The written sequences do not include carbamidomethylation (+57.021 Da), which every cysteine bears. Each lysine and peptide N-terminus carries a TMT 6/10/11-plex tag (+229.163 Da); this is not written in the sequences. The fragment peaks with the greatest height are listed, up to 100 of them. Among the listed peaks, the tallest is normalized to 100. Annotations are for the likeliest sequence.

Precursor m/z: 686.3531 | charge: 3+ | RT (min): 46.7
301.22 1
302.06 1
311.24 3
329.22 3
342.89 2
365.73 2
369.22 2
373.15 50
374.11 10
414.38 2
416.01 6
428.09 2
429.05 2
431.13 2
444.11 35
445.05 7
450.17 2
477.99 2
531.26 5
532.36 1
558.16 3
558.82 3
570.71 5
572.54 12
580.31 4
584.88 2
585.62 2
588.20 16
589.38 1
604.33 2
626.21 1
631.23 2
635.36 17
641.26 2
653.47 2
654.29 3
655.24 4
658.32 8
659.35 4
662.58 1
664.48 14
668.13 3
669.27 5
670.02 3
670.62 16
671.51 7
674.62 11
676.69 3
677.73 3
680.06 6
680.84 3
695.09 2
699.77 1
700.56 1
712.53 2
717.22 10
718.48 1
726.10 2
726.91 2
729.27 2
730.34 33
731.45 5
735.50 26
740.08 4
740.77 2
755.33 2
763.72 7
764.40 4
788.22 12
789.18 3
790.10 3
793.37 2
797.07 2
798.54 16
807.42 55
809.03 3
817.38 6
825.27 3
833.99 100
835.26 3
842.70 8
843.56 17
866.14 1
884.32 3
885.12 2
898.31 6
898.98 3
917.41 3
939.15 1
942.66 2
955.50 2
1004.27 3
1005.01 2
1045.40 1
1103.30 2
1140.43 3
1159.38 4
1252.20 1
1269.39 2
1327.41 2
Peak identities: 373.15 = y3 | 444.11 = y4 | 531.26 = y5 | 588.20 = y6 | 717.22 = y7 | 788.22 = y8 | 917.41 = y9 | 1045.40 = y10 | 1159.38 = y12 | 580.31 = y12++ | 1327.41 = y14 | 664.48 = y14++ | 730.34 = b6 | 898.31 = b8 | 955.50 = b9 | 1140.43 = b11 | 570.71 = b11++ | 635.36 = b12++ | 670.62 = b13++ | 735.50 = b14++ | 807.42 = b16++ | 842.70 = b17++ | 798.54 = b16-H2O++ | 833.99 = b17-H2O++ | 374.11 = y3 13C | 445.05 = y4 13C | 532.36 = y5 13C | 589.38 = y6 13C | 731.45 = b6 13C | 789.18 = y8 13C
Ranked matches:
- SVGVSAPAGGQEAEGSAPTR (0.99)
Mods: only the fixed ones; Elemental formula: C82[13C]4H142N25[15N]O32; Bond coverage: 11 of 19; Protein's organism: Mus musculus; Neutral mass: 2056.037 Da; Order not fixed by the main ion series: S1-A6, P7-A8, P18-R20

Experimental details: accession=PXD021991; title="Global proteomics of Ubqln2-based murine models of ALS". Species listed for the study: Homo sapiens and Mus musculus. Experimental condition: material: hippocampus; tmt channels: Ubqln2 knockout and wild type littermates mixed; method: TMT10-plex SPS-MS3, Orbitrap Fusion; fraction: 9. Digestion was done with trypsin. The data were collected using CID fragmentation. Fragments were measured at unit resolution, so match them within 0.5 m/z.